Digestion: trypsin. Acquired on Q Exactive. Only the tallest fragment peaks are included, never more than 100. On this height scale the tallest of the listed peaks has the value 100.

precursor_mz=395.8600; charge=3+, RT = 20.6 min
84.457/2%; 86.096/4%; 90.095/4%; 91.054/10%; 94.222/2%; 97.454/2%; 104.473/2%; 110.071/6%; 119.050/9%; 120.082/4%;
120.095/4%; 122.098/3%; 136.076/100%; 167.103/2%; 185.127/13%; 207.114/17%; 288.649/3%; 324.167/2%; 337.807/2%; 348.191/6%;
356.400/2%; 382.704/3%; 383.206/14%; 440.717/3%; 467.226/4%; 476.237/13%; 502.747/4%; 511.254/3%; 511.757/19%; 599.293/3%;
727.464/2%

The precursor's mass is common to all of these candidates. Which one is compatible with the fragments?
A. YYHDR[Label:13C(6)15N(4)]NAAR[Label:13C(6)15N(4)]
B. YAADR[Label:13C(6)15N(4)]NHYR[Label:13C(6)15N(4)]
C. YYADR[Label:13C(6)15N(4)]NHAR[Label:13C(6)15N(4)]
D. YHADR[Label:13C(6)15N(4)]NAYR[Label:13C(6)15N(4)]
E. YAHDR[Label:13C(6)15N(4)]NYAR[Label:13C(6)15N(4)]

B - YAADR[Label:13C(6)15N(4)]NHYR[Label:13C(6)15N(4)].

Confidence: 99%
Annotated peaks: 136.076 Imm-Y | 511.757 y8(2+) | 207.114 a2 | 383.206 y5(2+) | 185.127 y1 | 476.237 y7(2+) | 348.191 y2 | 110.071 Imm-H | 467.226 int ADR[Label:13C(6)15N(4)]N | 502.747 y8-H2O(2+) | 599.293 y4 | 440.717 y6(2+)